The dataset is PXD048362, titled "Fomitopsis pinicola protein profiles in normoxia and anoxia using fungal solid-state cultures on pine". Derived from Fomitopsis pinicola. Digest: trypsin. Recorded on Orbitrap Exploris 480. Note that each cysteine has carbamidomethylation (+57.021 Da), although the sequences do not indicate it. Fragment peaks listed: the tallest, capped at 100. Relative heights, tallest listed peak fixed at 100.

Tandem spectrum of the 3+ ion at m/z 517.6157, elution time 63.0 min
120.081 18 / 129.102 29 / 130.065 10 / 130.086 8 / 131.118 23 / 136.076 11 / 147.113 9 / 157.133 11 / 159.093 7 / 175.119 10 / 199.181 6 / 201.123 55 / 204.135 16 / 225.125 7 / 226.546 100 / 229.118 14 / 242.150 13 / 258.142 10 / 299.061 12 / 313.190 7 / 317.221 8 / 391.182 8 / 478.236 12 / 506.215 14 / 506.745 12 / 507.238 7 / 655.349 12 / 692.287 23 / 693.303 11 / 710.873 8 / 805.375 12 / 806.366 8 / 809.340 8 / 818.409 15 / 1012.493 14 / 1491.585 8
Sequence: IQALLGHADWELGK
Conf.: 0.99
Also possible: none found
Chemical formula: C71H111N19O20; Calculated monoisotopic mass: 1549.8253 Da; Error: -0.0 ppm; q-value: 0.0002; Observed mass: 1549.825 Da
Fragment annotation: {"147.113": "y1", "204.135": "y2", "317.221": "y3", "818.409": "y7", "478.236": "y8^2", "1012.493": "y9", "506.745": "y9^2", "655.349": "y12^2", "242.150": "b2", "313.190": "b3", "129.102": "y1-H2O", "130.086": "y1-NH3", "710.873": "y13-NH3^2", "225.125": "b2-NH3", "159.093": "W immonium"}